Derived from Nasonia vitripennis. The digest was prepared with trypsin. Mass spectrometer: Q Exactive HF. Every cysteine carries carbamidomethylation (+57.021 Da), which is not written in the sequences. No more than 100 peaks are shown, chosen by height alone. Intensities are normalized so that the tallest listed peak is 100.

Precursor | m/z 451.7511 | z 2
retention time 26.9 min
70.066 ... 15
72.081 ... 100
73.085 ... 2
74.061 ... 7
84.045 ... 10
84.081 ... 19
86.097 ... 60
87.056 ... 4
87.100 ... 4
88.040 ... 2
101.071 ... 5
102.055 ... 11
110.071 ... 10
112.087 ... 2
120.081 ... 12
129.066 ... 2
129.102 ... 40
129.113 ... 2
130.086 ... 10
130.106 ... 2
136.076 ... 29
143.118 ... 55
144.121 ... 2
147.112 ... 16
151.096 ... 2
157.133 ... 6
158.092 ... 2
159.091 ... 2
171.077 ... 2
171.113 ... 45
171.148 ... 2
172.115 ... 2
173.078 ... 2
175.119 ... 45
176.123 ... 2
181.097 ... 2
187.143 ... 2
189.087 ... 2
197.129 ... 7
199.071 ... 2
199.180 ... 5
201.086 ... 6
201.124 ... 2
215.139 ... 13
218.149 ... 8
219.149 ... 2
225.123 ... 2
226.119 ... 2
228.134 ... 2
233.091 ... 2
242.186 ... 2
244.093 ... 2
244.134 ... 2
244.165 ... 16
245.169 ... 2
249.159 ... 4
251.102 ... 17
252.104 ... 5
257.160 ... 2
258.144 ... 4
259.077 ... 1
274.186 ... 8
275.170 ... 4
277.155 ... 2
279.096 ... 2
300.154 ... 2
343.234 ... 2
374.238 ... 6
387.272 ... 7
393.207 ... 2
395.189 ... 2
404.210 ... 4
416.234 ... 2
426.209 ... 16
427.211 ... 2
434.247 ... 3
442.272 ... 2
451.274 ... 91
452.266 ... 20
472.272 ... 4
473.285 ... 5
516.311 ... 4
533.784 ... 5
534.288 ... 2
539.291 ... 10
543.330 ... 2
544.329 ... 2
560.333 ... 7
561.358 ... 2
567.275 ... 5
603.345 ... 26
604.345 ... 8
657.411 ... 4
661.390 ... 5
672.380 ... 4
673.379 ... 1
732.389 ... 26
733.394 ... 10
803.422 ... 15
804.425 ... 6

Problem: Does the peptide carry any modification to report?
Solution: No, there is none to report.

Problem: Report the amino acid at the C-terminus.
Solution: R = arginine.

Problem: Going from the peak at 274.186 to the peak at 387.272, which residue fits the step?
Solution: The residue matching the gap of 113.086 is leucine or isoleucine (L/I), residue mass 113.084.

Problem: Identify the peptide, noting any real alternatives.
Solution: VAESELVR (confidence 99%)

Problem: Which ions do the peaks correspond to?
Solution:
- imm(V), 72.081
- imm(L/I), 86.097
- a2, 143.118
- y1, 175.119
- b2, 171.113
- y5, 603.345
- y6, 732.389
- y7, 803.422
- imm(E), 102.055
- y6 iso1, 733.394
- imm(E-H2O), 84.045
- y2, 274.186
- y5 iso1, 604.345
- y3, 387.272
- internal AE, 201.086
- y7 iso1, 804.425
- y4, 516.311
- imm(L/I) iso1, 87.100
- y1-NH3, 158.092
- a2 iso1, 144.121
- imm(V) iso1, 73.085
- b3, 300.154
- y1 iso1, 176.123
- imm(R), 129.113
- y2-NH3, 257.160
- y7-H2O²⁺, 393.207
- b2 iso1, 172.115
- imm(R-NH3), 112.087

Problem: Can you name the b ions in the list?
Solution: b2 and b3.

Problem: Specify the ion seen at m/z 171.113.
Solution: Assignment for m/z 171.113: b2, i.e. the first 2 residues (VA), charge 1+.

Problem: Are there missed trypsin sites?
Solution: The peptide contains none.